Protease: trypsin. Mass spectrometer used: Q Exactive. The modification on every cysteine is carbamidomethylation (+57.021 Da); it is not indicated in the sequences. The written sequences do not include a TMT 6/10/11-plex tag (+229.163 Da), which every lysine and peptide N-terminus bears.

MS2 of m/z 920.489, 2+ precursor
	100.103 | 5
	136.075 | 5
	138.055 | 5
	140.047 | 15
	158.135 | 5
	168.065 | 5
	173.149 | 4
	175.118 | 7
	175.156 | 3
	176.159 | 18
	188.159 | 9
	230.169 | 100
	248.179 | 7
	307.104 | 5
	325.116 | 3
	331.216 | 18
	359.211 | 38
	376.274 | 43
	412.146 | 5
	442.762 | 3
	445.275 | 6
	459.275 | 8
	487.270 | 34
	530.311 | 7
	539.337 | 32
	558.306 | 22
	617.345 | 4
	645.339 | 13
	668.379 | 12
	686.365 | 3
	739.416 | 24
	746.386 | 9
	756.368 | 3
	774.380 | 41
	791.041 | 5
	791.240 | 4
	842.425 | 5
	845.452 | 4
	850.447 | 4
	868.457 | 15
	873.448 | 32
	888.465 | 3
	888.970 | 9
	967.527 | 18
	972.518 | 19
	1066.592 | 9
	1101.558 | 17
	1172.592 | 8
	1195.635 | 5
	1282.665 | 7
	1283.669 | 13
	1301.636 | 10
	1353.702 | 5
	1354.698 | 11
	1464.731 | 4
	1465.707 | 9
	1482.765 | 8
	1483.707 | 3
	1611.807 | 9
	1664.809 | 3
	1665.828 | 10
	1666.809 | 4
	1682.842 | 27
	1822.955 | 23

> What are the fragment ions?
y1 +K 376.274, y2 +Y 539.337, y3 +E 668.379, y4 +A 739.416, y5 +E 868.457, y6 +V 967.527, y7 +V 1066.592, y8 +E 1195.635, y9 +S 1282.665, y10 +A 1353.702, b1 +E 359.211, b2 +Q 487.270, b3 +A 558.306, b4 +S 645.339, b5 +E 774.380, b6 +V 873.448, b7 +V 972.518, b8 +E 1101.558, b9 +A 1172.592, b10 +E 1301.636, y5-H2O 850.447, b5-H2O 756.368, a1 331.216, a2 459.275, a3 530.311, a4 617.345, a5 746.386, a6 845.452, imm(Y) 136.075, whole tag 230.169

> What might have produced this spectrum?
EQASEVVEAEYK
Confidence: very strong

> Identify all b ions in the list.
b1, b2, b3, b4, b5, b6, b7, b8, b9 and b10.

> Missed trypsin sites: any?
It has none.

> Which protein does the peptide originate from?
MACPF domain-containing protein (NEMVEDRAFT_v1g196264, A7RF42), residues 248 to 259.